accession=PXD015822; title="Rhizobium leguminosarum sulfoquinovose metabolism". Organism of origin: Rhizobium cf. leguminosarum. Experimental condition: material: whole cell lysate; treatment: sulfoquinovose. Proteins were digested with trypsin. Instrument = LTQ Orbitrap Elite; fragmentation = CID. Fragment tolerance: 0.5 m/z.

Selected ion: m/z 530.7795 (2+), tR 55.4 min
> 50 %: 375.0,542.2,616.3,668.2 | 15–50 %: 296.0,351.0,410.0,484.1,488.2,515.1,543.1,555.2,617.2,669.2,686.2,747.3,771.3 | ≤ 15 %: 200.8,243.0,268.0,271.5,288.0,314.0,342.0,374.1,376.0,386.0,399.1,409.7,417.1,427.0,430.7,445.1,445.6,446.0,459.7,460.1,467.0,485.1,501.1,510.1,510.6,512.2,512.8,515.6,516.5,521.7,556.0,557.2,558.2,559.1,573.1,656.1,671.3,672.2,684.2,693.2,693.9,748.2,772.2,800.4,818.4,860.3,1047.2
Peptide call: EAIMGAIPMK
ID confidence: almost certain
PTMs: none
Elemental formula: C46H81N11O13S2
Monoisotopic mass: 1059.5457 Da
Precursor mass error: -1.2 ppm
Backbone bonds with an ion: 6 of 9
Observed mass: 1059.544 Da
Order not shown by the fragments: E1-A2, P8-K10
Fragment matches:
b3-18: 296.0
b3: 314.0
y7^2: 374.1
y3: 375.0
y3 isotope: 376.0
a4: 417.1
b4-18: 427.0
y8^2: 430.7
b4: 445.1
b5-18: 484.1
b5-18 isotope: 485.1
y4: 488.2
prec-18^2: 521.7
y5-17: 542.2
y5-17 isotope: 543.1
b6-18: 555.2
b6-18 isotope: 556.0
y5: 559.1
b6: 573.1
y6: 616.3
y6 isotope: 617.2
b7-18: 668.2
b7-18 isotope: 669.2
b7: 686.2
y7: 747.3
y7 isotope: 748.2
y8: 860.3